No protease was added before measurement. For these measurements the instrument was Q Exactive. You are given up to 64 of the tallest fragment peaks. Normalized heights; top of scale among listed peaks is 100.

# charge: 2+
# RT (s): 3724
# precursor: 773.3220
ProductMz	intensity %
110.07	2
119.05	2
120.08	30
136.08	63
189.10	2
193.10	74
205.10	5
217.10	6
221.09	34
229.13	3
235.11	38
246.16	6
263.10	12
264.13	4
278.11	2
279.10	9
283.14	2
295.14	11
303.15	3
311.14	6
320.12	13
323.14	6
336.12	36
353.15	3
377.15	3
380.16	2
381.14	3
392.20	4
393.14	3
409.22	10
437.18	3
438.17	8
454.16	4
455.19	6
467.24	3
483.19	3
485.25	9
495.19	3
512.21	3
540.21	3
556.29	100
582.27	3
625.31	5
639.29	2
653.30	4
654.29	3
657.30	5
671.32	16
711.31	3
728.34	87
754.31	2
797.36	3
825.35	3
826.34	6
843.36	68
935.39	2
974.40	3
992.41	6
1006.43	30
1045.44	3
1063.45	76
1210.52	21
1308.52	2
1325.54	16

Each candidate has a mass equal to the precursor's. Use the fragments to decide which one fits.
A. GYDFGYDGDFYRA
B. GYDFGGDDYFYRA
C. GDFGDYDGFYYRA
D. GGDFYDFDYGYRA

GYDFGYDGDFYRA, listed as A. Compare the matched b and y ions: 14 for A, 11 for B, 4 for C and 5 for D.

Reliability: very strong
Peaks accounted for:
imm F	120.08
imm Y	136.08
a2	193.10
internal FG	205.10
b2	221.09
y2-NH3	229.13
internal DF-CO	235.11
y2	246.16
internal DF	263.10
internal YD	279.10
internal FY-CO	283.14
internal FY	311.14
internal DFG	320.12
b3	336.12
y3-NH3	392.20
internal GYDG	393.14
y3	409.22
a4	455.19
internal FYR	467.24
b4	483.19
a5	512.21
b5	540.21
y4	556.29
internal DFYR	582.27
y5-H2O	653.30
y5-NH3	654.29
y5	671.32
y6-NH3	711.31
y6	728.34
y7-H2O	825.35
y7-NH3	826.34
y7	843.36
y8	1006.43
y9-H2O	1045.44
y9	1063.45
y10	1210.52
y11-NH3	1308.52
y11	1325.54